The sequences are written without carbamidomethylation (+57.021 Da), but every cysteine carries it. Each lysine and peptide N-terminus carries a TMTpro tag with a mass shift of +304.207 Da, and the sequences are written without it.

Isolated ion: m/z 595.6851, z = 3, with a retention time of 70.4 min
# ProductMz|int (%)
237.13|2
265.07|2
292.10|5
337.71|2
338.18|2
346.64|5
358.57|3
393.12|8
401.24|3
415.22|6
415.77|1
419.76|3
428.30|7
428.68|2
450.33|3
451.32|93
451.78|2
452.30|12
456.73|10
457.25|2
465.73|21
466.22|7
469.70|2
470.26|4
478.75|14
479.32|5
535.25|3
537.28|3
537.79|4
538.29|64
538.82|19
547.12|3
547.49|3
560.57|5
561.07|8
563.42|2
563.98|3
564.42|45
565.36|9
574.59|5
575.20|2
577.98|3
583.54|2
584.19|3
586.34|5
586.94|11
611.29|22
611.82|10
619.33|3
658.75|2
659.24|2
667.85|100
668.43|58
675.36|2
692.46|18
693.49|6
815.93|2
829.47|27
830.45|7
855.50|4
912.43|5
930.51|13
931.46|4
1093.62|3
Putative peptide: ADAGPITYQLK (99%)
PTMs: only the fixed ones
Formula: C69[13C]14H135N15[15N]4O23
Intensity explained: 67%
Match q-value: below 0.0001
Source protein: Uncharacterized protein (KY5_6404c, A0A291QIL1)
Residues: 112-122
Protein's organism: Streptomyces formicae
Order not shown by the fragments: A1-G4
Matched peaks: b6^2+ (415.22) | y4^2+ (428.30) | y1 (451.32) | b7-H2O^2+ (456.73) | b7^2+ (465.73) | y5^2+ (478.75) | y6^2+ (535.25) | b8-H2O^2+ (538.29) | y2 (564.42) | y2 isotope (565.36) | b9^2+ (611.29) | b4 (619.33) | b10^2+ (667.85) | y3 (692.46) | y3 isotope (693.49) | b6 (829.47) | b6 isotope (830.45) | y4 (855.50) | b7 (930.51) | b7 isotope (931.46) | b8 (1093.62)

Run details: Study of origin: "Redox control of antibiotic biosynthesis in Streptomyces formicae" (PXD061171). The origin of the sample is Streptomyces formicae. Sample details: material: whole-cell biomass; medium: SFM agar; time: 5 days growth. Proteolytic enzyme: trypsin. The peptide ions were fragmented by CID; the mass spectrometer was Orbitrap Eclipse. Fragment tolerance: 0.5 m/z.